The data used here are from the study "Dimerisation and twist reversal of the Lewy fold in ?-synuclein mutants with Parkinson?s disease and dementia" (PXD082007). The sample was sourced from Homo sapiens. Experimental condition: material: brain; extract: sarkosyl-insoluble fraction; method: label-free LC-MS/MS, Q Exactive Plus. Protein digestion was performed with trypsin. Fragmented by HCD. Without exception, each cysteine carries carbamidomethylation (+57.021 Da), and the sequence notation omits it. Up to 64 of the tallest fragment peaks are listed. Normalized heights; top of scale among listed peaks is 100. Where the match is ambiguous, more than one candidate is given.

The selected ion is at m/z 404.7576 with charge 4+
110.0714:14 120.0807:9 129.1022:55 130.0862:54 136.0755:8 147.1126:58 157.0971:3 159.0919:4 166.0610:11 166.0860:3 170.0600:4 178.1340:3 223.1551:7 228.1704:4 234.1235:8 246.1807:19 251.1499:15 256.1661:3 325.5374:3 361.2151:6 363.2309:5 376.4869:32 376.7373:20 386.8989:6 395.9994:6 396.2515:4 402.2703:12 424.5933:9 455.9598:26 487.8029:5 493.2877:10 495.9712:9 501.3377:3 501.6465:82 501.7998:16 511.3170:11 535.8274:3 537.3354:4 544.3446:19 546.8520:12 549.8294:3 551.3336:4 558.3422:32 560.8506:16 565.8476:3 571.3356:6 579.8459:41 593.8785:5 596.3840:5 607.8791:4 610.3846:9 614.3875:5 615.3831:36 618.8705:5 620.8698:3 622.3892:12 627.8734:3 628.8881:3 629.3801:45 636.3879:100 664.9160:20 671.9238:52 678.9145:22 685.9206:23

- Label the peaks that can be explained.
  m/z 147.1126: y1
m/z 246.1807: y2
m/z 402.2703: y4
m/z 501.3377: y5
m/z 455.9598: y13+++
m/z 501.6465: y14+++
m/z 376.4869: y14++++
m/z 251.1499: b2
m/z 501.7998: b9++
m/z 558.3422: b10++
m/z 607.8791: b11++
m/z 636.3879: b12++
m/z 424.5933: b12+++
m/z 685.9206: b13++
m/z 129.1022: y1-H2O
m/z 130.0862: y1-NH3
m/z 228.1704: y2-H2O
m/z 493.2877: b9-NH3++
m/z 549.8294: b10-NH3++
m/z 627.8734: b12-NH3++
m/z 223.1551: a2
m/z 157.0971: int(VG)
m/z 256.1661: int(VGV)
m/z 537.3354: int(PALVGV)
m/z 110.0714: immonium H
m/z 376.7373: y14++++ M+1

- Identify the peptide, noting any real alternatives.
  LHGRTLRPALVGVVK, confident